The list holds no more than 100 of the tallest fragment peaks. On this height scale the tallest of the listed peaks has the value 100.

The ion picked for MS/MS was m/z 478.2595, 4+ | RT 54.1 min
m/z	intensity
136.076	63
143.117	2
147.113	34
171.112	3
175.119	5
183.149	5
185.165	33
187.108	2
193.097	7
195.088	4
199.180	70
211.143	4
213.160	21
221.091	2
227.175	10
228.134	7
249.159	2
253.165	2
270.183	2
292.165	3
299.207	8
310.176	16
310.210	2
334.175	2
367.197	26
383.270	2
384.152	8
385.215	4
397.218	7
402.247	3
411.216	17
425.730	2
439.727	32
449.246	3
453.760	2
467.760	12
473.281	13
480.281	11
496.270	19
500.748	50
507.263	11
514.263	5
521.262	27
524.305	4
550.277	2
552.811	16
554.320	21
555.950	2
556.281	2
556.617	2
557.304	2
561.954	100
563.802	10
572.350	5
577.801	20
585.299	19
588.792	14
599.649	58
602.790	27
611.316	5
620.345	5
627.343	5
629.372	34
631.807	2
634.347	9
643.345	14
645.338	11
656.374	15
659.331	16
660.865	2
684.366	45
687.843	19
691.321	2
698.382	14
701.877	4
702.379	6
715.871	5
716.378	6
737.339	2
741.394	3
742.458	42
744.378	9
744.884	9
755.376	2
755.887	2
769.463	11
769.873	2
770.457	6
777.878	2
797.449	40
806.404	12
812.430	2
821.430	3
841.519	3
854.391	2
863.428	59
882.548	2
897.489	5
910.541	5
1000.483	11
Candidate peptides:
1. LIIRDEAVHGYYIGYK 99%
Elemental formula: C90H136N22O24
Precursor error: -0.5 ppm
Explained intensity: 47%
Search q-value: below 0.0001
Ion assignments: 136.076: imm(Y), 143.117: int(AV-CO), 147.113: y1, 171.112: int(AV), 193.097: int(GY-CO), 195.088: int(HG), 199.180: a2, 221.091: int(GY), 227.175: b2, 292.165: y2-H2O, 310.176: y2, 334.175: int(YIG), 367.197: y3, 384.152: int(GYY), 480.281: y4, 500.748: y8 2+, 514.263: int(IRDE), 524.305: b9 2+, 550.277: y9 2+, 552.811: b10 2+, 561.954: y14 3+, 599.649: y15 3+, 634.347: b11 2+, 643.345: y5, 715.871: b12 2+, 716.378: b12 2+ iso1, 806.404: y6, 863.428: y7, 910.541: b8, 1000.483: y8
Apparently also in the isolation window: LVIGVAINR, charge 2, m/z 477.81; its peaks: 175.119: y1, 213.160: b2, 402.247: y3, 473.281: y4, 572.350: y5, 629.372: y6, 742.458: y7, 841.519: y8

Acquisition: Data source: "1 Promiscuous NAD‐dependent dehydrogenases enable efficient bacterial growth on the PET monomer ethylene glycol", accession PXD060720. Sampled organism(s): Paracoccus denitrificans SD1. The sample: material: cells. Cleavage enzyme: trypsin. Precursors were fragmented using HCD; instrument: Orbitrap Exploris 480.